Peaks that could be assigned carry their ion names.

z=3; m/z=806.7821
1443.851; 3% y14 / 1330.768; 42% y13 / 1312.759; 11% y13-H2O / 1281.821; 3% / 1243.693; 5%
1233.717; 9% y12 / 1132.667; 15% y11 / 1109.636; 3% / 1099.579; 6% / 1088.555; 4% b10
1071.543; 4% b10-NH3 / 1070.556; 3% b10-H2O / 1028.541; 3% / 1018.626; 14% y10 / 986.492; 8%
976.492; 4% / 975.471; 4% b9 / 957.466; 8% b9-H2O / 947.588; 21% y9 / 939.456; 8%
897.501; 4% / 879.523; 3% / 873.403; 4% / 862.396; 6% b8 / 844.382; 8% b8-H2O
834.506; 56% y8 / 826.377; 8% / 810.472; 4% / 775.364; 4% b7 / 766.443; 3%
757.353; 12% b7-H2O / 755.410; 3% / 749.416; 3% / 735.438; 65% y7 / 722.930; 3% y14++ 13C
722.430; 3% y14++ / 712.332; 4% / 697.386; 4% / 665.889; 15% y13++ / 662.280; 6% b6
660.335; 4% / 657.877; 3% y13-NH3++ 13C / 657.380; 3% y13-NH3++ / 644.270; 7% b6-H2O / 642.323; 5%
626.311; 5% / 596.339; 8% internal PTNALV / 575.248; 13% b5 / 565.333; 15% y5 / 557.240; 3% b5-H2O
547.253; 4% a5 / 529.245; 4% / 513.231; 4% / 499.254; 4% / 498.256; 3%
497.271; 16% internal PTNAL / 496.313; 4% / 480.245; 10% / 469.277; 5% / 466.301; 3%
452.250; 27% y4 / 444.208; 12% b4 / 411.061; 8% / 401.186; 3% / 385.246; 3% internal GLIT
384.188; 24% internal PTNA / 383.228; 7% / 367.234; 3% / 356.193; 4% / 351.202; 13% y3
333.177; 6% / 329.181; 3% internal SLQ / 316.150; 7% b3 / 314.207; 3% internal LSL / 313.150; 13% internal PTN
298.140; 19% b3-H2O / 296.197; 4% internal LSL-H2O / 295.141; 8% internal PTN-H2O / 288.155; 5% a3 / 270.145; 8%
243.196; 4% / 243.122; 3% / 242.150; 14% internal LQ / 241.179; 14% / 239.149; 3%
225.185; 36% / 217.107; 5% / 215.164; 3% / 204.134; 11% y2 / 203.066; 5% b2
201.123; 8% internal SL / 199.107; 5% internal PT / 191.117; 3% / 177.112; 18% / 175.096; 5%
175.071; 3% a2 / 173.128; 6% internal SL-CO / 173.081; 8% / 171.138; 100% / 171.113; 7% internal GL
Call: DSLQMSLSLLPTNALVGLITFGK [confident, 99%]
Modified residues: none | Elemental formula: C109H184N26O33S | Neutral mass: 2417.324 Da | Order not fixed by the main ion series: D1-S2, G17-L18, G22-K23

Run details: Biological source: Drosophila melanogaster. Sample details: material: ovary; extract: streptavidin-enriched biotinylated peptides. Digestion: trypsin. Fragmentation by HCD; spectra measured on Orbitrap Eclipse.